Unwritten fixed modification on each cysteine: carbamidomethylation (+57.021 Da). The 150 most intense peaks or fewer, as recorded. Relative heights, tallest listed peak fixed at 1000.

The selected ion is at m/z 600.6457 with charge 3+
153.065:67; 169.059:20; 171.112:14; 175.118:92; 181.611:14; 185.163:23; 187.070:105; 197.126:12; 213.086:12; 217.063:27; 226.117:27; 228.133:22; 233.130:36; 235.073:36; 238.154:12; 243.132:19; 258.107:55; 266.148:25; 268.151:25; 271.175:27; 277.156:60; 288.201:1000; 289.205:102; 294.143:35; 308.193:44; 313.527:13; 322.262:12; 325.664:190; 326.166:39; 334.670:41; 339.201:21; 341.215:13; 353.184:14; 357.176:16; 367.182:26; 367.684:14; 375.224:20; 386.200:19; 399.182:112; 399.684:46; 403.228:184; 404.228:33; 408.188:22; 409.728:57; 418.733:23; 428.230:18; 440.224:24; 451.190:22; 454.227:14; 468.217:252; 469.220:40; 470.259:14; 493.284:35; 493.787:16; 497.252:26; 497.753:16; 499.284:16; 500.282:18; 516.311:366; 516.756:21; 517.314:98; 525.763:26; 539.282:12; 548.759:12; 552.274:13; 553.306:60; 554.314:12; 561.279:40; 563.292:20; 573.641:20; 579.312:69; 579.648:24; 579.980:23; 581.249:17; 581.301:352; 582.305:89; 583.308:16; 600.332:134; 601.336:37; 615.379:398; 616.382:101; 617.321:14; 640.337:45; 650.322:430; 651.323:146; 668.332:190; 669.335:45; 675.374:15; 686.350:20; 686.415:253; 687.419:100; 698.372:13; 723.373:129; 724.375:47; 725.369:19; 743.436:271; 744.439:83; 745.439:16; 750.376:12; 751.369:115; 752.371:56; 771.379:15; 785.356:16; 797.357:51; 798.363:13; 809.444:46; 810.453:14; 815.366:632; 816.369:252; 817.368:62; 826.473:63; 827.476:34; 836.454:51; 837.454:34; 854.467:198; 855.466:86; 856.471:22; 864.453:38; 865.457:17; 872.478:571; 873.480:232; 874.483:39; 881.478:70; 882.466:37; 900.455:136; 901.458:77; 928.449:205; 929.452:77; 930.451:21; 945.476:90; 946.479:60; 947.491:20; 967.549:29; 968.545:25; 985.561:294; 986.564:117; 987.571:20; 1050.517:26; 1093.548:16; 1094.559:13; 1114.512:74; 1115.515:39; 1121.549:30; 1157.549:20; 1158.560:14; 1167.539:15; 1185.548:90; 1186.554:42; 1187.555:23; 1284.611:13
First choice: (pyro)-ERAEISM(ox)LEGAVLDIR (medium, 70%)
Precursor neutral mass: 1798.915 Da
Annotated peaks:
EG-H2O internal	169.059
AV internal	171.112
y1	175.118
EG internal	187.070
SM(ox)-H2O internal	217.063
GAV internal	228.133
SM(ox) internal	235.073
EI internal	243.132
EGA internal	258.107
y2-NH3	271.175
y2	288.201
y2 M+1	289.205
y5++	308.193
b6-H2O++	325.664
b6-H2O++ M+1	326.166
b6++	334.670
GAVL internal	341.215
EGAV internal	357.176
y3-NH3	386.200
b7-H2O++	399.182
b7-H2O++ M+1	399.684
y3	403.228
y3 M+1	404.228
b7++	408.188
y8-NH3++	428.230
a4	440.224
b4-NH3	451.190
b4	468.217
b4 M+1	469.220
y9++	493.284
y9++ M+1	493.787
y4-NH3	499.284
y4	516.311
y4 M+1	517.314
b10-H2O++	548.759
a5	553.306
a5 M+1	554.314
b5-H2O	563.292
precursor-CH4SO+++	579.312
precursor-CH4SO+++ M+1	579.648
precursor-CH4SO+++ M+2	579.980
b5	581.301
b5 M+1	582.305
b5 M+2	583.308
y5	615.379
y5 M+1	616.382
a6	640.337
b6-H2O	650.322
b6-H2O M+1	651.323
b6	668.332
b6 M+1	669.335
y6	686.415
y6 M+1	687.419
y7	743.436
y7 M+1	744.439
y7 M+2	745.439
b7-CH4SO	751.369
b7-CH4SO M+1	752.371
b7-H2O	797.357
b7-H2O M+1	798.363
b7	815.366
b7 M+1	816.369
b7 M+2	817.368
y8-H2O	854.467
y8-H2O M+1	855.466
y8-H2O M+2	856.471
b8-CH4SO	864.453
b8-CH4SO M+1	865.457
y8	872.478
y8 M+1	873.480
y8 M+2	874.483
a8	900.455
a8 M+1	901.458
b8	928.449
b8 M+1	929.452
b8 M+2	930.451
y9-H2O	967.549
y9-H2O M+1	968.545
y9	985.561
y9 M+1	986.564
y9 M+2	987.571
b10-CH4SO	1050.517
b10	1114.512
b10 M+1	1115.515
b11-CH4SO	1121.549
a11	1157.549
a11 M+1	1158.560
b11-H2O	1167.539
b11	1185.548
b11 M+1	1186.554
b11 M+2	1187.555
b12	1284.611

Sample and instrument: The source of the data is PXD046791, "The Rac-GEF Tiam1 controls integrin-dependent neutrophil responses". Source organism: Mus musculus. The sample: material: neutrophils; treatment: fMLP; bait GST-Rac1-G15A; extract: GST-Rac1-G15A pull-down, high-pH reversed-phase fractions. Enzymatic digestion was performed using trypsin. The spectra come from Orbitrap Fusion Lumos, and fragmentation was by HCD.